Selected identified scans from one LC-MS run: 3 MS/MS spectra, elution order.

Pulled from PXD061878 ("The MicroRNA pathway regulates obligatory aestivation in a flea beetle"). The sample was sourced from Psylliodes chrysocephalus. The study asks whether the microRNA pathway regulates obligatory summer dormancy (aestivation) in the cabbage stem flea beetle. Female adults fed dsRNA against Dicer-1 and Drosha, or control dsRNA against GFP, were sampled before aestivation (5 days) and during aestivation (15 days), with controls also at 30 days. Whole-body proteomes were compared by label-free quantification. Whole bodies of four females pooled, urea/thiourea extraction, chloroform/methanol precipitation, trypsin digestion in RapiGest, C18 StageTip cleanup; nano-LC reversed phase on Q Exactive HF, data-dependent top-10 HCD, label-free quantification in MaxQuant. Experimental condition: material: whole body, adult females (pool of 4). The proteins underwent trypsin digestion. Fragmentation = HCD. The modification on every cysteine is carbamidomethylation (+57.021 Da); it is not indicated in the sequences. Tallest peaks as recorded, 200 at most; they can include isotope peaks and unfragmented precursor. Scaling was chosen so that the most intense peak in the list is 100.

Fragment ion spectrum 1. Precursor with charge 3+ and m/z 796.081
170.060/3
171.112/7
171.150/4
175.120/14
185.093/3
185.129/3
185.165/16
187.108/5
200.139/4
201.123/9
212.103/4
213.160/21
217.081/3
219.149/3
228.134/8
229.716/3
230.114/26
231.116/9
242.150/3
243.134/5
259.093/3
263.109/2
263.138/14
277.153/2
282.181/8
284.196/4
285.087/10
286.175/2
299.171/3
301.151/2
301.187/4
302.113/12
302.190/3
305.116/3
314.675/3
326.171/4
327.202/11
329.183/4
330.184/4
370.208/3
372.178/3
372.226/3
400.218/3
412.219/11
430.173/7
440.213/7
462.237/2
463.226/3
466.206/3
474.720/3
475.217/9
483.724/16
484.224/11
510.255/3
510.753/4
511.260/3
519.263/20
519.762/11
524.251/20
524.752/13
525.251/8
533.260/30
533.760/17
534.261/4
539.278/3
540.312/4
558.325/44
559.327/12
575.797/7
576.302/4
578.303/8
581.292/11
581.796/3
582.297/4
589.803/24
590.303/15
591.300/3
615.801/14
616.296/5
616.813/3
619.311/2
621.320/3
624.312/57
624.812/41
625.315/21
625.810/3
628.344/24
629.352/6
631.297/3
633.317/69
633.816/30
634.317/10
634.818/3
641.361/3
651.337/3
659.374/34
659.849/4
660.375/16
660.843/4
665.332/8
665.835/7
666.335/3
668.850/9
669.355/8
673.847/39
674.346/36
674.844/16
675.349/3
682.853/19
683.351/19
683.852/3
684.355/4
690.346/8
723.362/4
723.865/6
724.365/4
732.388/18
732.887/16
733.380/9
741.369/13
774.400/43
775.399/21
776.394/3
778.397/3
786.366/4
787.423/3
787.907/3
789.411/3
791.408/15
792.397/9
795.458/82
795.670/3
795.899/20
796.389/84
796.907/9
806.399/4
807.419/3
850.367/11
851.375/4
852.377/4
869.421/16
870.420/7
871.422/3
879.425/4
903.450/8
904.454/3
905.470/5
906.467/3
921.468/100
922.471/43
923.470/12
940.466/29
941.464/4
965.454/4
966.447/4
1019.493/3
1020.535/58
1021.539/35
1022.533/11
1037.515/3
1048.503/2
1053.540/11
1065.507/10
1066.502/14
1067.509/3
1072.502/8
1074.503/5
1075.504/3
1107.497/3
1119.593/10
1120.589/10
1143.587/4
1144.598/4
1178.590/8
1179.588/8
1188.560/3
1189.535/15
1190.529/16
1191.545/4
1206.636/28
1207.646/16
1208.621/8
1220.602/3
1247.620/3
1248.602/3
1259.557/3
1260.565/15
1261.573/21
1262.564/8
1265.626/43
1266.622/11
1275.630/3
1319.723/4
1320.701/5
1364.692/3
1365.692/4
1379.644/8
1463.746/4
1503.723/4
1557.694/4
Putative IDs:
- WDQKPHSSVISVVFDTPGSAVK via the M+2 peak - 99%
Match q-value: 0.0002
Protein's organism: Psylliodes chrysocephalus
Residues whose order the peaks leave open: W1-D2, K4-S7, P17-K22
Fragment assignments: 558.325: y6, 659.374: y7 +T, 330.184: y7^2, 774.400: y8 +D, 921.468: y9 +F, 1020.535: y10 +V, 1119.593: y11 +V, 1206.636: y12 +S, 1319.723: y13 +I, 302.113: b2 +WD, 430.173: b3 +Q, 879.425: b7, 440.213: b7^2, 966.447: b8 +S, 483.724: b8^2, 1065.507: b9 +V, 533.260: b9^2, 1178.590: b10 +I, 589.803: b10^2, 1265.626: b11 +S, 633.317: b11^2, 1364.692: b12 +V, 682.853: b12^2, 1463.746: b13 +V, 732.388: b13^2, 540.312: y6-H2O, 641.361: y7-H2O, 903.450: y9-H2O, 905.470: y18-NH3^2, 474.720: b8-H2O^2, 475.217: b8-NH3^2, 524.251: b9-H2O^2, 581.292: b10-NH3^2, 1247.620: b11-H2O, 1248.602: b11-NH3, 624.312: b11-H2O^2, 673.847: b12-H2O^2, 723.865: b13-NH3^2, 1037.515: a9, 789.411: precursor-H2O^3, 171.112: internal AV, 185.165: internal VI-CO, 187.108: internal SV, 201.123: internal IS, 213.160: internal VI, 217.081: internal DT, 286.175: internal SVV, 412.219: internal PGSAV, 484.224: b8^2 isotope, 524.752: b9-H2O^2 isotope, 525.251: b9-H2O^2 2nd isotope, 533.760: b9^2 isotope, 534.261: b9^2 2nd isotope, 559.327: y6 isotope, 581.796: b10-NH3^2 isotope, 582.297: b10-NH3^2 2nd isotope, 590.303: b10^2 isotope, 624.812: b11-H2O^2 isotope, 625.315: b11-H2O^2 2nd isotope, 633.816: b11^2 isotope, 634.317: b11^2 2nd isotope, 634.818: b11^2 3rd isotope, 660.375: y7 isotope, 674.346: b12-H2O^2 isotope, 674.844: b12-H2O^2 2nd isotope, 675.349: b12-H2O^2 3rd isotope, 683.351: b12^2 isotope, 683.852: b12^2 2nd isotope, 684.355: b12^2 3rd isotope, 724.365: b13-NH3^2 isotope, 732.887: b13^2 isotope, 775.399: y8 isotope, 904.454: y9-H2O isotope, 922.471: y9 isotope, 923.470: y9 2nd isotope, 1021.539: y10 isotope, 1022.533: y10 2nd isotope, 1066.502: b9 isotope, 1067.509: b9 2nd isotope, 1120.589: y11 isotope, 1179.588: b10 isotope, 1207.646: y12 isotope, 1266.622: b11 isotope, 1365.692: b12 isotope

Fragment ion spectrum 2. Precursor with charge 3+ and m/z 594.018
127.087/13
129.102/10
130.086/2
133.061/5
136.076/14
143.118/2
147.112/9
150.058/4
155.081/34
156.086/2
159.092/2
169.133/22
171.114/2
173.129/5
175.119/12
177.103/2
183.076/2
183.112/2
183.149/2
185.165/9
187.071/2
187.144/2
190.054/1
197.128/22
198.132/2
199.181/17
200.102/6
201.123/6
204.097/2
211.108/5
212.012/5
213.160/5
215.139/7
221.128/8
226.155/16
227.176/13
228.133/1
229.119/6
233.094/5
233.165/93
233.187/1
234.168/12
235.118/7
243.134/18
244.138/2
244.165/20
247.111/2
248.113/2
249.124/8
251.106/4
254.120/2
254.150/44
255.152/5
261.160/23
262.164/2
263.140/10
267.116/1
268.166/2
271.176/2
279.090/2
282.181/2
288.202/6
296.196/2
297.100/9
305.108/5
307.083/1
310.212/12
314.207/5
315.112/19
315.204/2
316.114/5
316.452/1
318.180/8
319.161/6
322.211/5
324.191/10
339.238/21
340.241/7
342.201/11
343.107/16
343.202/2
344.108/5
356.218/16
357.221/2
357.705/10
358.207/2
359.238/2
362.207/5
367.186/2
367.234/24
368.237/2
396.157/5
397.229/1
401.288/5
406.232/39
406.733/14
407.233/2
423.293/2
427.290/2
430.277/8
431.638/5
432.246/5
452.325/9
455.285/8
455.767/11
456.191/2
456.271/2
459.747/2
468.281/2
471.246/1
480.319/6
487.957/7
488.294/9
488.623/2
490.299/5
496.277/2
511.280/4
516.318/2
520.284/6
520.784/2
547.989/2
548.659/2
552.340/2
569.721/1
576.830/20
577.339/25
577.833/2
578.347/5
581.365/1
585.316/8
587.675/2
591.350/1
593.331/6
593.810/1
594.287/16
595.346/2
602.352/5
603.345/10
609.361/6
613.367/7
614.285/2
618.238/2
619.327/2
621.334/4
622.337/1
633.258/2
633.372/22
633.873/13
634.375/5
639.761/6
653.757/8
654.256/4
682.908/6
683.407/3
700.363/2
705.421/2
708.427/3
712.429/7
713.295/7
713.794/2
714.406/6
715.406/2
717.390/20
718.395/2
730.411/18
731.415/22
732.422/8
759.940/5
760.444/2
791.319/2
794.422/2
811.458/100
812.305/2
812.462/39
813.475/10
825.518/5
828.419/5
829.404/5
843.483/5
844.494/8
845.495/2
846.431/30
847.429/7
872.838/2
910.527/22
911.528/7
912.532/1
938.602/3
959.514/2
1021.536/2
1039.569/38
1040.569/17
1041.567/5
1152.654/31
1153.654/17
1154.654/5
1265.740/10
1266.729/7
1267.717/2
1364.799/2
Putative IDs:
- FLGPVIIEVPHFAALR via the M+1 peak - 99%
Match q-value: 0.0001
Protein's organism: Psylliodes chrysocephalus
Residues whose order the peaks leave open: F1-L2, H11-F12
Fragment assignments: 175.119: y1 +R, 288.202: y2 +L, 359.238: y3 +A, 430.277: y4 +A, 714.406: y6 +HF, 357.705: y6^2, 811.458: y7 +P, 406.232: y7^2, 910.527: y8 +V, 455.767: y8^2, 1039.569: y9 +E, 520.284: y9^2, 1152.654: y10 +I, 576.830: y10^2, 1265.740: y11 +I, 633.372: y11^2, 1364.799: y12 +V, 682.908: y12^2, 487.957: y13^3 +P, 759.940: y14^2 +G, 261.160: b2 +FL, 318.180: b3 +G, 271.176: y2-NH3, 511.280: y9-H2O^2, 233.165: a2, 587.675: precursor-H2O^3, 254.150: internal GPV, 268.166: internal LGP, 310.212: internal PVI, 324.191: internal IEV-H2O, 342.201: internal IEV, 356.218: internal IIE, 367.234: internal LGPV, 455.285: internal VIIE, 552.340: internal PVIIE, 234.168: a2 isotope, 255.152: internal GPV isotope, 262.164: b2 isotope, 343.202: internal IEV isotope, 357.221: internal IIE isotope, 358.207: y6^2 isotope, 368.237: internal LGPV isotope, 406.733: y7^2 isotope, 407.233: y7^2 2nd isotope, 456.271: y8^2 isotope, 488.294: y13^3 isotope, 520.784: y9^2 isotope, 633.873: y11^2 isotope, 634.375: y11^2 2nd isotope, 683.407: y12^2 isotope, 715.406: y6 isotope, 760.444: y14^2 isotope, 812.462: y7 isotope, 911.528: y8 isotope, 912.532: y8 2nd isotope, 1040.569: y9 isotope, 1041.567: y9 2nd isotope, 1153.654: y10 isotope, 1154.654: y10 2nd isotope

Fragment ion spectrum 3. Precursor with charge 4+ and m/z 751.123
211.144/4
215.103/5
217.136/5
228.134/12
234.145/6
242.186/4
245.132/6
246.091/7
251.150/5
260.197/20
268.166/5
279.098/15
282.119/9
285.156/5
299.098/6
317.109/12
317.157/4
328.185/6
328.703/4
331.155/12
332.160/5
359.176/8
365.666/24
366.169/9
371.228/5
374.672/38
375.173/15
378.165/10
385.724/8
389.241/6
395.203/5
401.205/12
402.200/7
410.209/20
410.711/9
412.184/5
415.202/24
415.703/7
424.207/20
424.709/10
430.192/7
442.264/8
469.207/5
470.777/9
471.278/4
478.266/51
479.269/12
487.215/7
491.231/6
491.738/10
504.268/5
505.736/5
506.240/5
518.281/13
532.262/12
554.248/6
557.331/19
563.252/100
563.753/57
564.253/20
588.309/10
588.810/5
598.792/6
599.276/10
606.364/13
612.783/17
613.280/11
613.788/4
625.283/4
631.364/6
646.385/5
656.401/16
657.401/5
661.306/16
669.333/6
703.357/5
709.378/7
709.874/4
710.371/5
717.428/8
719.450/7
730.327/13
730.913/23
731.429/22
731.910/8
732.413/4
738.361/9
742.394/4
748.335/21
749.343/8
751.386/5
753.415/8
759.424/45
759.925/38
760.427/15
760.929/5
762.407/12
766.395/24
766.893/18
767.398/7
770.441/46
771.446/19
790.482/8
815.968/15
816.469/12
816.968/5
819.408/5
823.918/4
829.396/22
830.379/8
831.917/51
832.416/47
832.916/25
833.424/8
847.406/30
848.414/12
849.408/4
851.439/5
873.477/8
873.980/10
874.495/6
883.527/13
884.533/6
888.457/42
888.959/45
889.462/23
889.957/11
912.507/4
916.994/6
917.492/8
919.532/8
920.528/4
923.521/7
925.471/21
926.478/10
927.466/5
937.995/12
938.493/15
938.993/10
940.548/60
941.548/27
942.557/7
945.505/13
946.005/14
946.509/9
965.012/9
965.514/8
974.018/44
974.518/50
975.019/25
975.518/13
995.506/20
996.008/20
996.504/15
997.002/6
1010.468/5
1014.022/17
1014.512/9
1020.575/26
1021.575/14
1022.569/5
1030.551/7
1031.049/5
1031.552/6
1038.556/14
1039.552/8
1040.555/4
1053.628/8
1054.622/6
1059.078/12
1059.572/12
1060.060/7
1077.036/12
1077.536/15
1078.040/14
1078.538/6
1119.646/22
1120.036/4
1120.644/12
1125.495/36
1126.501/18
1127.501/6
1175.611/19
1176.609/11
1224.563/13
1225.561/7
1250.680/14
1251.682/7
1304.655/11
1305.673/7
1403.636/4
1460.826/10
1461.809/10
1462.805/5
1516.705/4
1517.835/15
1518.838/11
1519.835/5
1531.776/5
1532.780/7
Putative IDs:
- SGHLHESVYDVLMNLEHLYMIEELK via the M+2 peak - 99%
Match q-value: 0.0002
Protein's organism: Psylliodes chrysocephalus
Residues whose order the peaks leave open: S1-H3, L24-K25
Fragment assignments: 260.197: y2 +LK, 389.241: y3 +E, 518.281: y4 +E, 631.364: y5 +I, 762.407: y6 +M, 925.471: y7 +Y, 1038.556: y8 +L, 1175.611: y9 +H, 588.309: y9^2, 1304.655: y10 +E, 709.378: y11^2 +L, 1531.776: y12 +N, 766.395: y12^2, 831.917: y13^2 +M, 888.457: y14^2 +L, 937.995: y15^2 +V, 995.506: y16^2 +D, 1077.036: y17^2 +Y, 282.119: b3 +SGH, 395.203: b4 +L, 532.262: b5 +H, 661.306: b6 +E, 331.155: b6^2, 748.335: b7 +S, 374.672: b7^2, 847.406: b8 +V, 424.207: b8^2, 1010.468: b9 +Y, 505.736: b9^2, 1125.495: b10 +D, 563.252: b10^2, 1224.563: b11 +V, 612.783: b11^2, 669.333: b12^2 +L, 242.186: y2-H2O, 371.228: y3-H2O, 730.327: b7-H2O, 365.666: b7-H2O^2, 829.396: b8-H2O, 415.202: b8-H2O^2, 554.248: b10-H2O^2, 504.268: a5, 819.408: a8, 215.103: internal DV, 217.136: internal LM-CO, 228.134: internal NL, 245.132: internal LM, 246.091: internal MN, 251.150: internal HL, 279.098: internal YD, 328.185: internal DVL, 359.176: internal LMN, 378.165: internal VYD, 366.169: b7-H2O^2 isotope, 375.173: b7^2 isotope, 415.703: b8-H2O^2 isotope, 424.709: b8^2 isotope, 506.240: b9^2 isotope, 563.753: b10^2 isotope, 564.253: b10^2 2nd isotope, 588.810: y9^2 isotope, 613.280: b11^2 isotope, 613.788: b11^2 2nd isotope, 709.874: y11^2 isotope, 710.371: y11^2 2nd isotope, 749.343: b7 isotope, 766.893: y12^2 isotope, 767.398: y12^2 2nd isotope, 832.416: y13^2 isotope, 832.916: y13^2 2nd isotope, 833.424: y13^2 3rd isotope, 848.414: b8 isotope, 888.959: y14^2 isotope, 889.462: y14^2 2nd isotope, 889.957: y14^2 3rd isotope, 926.478: y7 isotope, 938.493: y15^2 isotope, 938.993: y15^2 2nd isotope, 996.008: y16^2 isotope, 996.504: y16^2 2nd isotope, 997.002: y16^2 3rd isotope, 1039.552: y8 isotope, 1040.555: y8 2nd isotope, 1077.536: y17^2 isotope, 1078.040: y17^2 2nd isotope, 1078.538: y17^2 3rd isotope, 1126.501: b10 isotope, 1127.501: b10 2nd isotope, 1176.609: y9 isotope, 1225.561: b11 isotope, 1532.780: y12 isotope